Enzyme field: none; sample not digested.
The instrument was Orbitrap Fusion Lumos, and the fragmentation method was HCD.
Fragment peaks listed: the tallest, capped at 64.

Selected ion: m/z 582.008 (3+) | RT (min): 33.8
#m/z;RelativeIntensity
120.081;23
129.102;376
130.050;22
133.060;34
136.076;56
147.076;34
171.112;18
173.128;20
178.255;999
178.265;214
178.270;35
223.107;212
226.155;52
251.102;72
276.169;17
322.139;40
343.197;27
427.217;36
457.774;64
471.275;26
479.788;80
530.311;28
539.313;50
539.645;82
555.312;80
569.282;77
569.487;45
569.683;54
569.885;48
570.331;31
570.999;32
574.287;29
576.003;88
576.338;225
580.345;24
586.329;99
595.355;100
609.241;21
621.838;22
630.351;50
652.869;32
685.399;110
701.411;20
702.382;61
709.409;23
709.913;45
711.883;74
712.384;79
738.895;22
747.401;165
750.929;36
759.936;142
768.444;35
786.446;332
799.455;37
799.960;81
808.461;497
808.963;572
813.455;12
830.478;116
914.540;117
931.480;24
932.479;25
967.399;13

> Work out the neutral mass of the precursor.
By the relation M = (m/z − 1.00728) × 3, M is 1743.002 Da.

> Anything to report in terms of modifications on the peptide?
No.

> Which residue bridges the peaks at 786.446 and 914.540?
Observed 128.094, residue mass 128.095, matched to lysine (K).

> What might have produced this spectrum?
KPTLDFKKTVSRPVQ
Confidence: near certain

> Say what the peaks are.
120.081	Imm-F
130.050	y_1-NH3
147.076	y_1
226.155	b_2
276.169	FK internal
343.197	y_3
427.217	PTLD internal
457.774	y_8++
471.275	b_8-NH3++
479.788	b_8++
530.311	b_9++
539.313	y_14+++
539.645	y_14+++ M+1
555.312	b_5
574.287	PTLDF internal
576.003	precursor-H2O+++
586.329	y_5
595.355	y_10++
652.869	y_11++
685.399	y_6
701.411	b_12++
702.382	b_6
709.409	y_12++
750.929	y_13-H2O++
759.936	y_13++
786.446	y_7
799.455	y_14-H2O++
808.461	y_14++
808.963	y_14++ M+1
813.455	b_7-NH3
830.478	b_7
914.540	y_8